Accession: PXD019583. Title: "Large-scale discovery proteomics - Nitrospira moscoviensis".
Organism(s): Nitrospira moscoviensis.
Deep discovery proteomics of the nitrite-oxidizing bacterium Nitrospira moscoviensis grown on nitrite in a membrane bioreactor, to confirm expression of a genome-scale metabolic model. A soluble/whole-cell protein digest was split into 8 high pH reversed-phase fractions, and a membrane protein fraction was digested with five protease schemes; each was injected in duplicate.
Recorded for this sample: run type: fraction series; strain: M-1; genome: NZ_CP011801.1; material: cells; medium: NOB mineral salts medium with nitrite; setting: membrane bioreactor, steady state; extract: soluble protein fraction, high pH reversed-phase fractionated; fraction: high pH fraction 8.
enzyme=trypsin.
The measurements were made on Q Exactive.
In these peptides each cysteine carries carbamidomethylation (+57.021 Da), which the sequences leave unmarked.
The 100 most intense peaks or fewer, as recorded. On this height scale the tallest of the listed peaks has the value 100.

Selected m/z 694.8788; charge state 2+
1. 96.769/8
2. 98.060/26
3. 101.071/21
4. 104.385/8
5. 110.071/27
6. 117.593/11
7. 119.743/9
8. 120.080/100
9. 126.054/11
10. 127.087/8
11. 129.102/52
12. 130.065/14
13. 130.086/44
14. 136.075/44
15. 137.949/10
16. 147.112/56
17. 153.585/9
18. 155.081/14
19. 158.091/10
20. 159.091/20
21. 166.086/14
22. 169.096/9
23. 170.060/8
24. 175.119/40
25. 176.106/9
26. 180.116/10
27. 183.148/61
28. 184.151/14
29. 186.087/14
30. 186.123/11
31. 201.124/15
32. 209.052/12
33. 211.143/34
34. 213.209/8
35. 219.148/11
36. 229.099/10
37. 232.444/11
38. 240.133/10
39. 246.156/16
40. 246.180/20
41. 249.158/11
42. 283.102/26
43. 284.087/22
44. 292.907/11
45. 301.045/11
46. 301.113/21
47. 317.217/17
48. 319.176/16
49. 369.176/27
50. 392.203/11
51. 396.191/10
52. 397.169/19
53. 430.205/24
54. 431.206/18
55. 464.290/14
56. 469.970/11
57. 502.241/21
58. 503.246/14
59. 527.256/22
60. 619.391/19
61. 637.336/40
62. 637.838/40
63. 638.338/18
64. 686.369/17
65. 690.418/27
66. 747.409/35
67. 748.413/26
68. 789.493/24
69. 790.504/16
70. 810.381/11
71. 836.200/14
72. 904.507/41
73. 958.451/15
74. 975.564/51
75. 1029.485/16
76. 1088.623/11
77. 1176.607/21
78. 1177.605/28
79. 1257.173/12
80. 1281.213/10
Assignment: QGDIADVAFIIAR
Conf.: 0.99
Alternatives: n/a
Molecular formula: C62H101N17O19
Calculated mass: 1387.7460 Da
Matched intensity: 29%
Cleavages seen: 9 of 12
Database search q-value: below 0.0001
From protein: Transcriptional regulator, Crp/Fnr family (NITMOv2_1669, A0A0K2GAU4)
Peaks accounted for: 101.07 [a1], 120.08 [Imm-F], 158.09 [a2], 175.12 [y1], 186.09 [b2], 246.16 [y2], 283.10 [b3-H2O], 284.09 [b3-NH3], 301.11 [b3], 396.19 [b4-H2O], 397.17 [b4-NH3], 619.39 [y5], 686.37 [p-NH3++], 690.42 [y6], 789.49 [y7], 904.51 [y8], 975.56 [y9], 1088.62 [y10]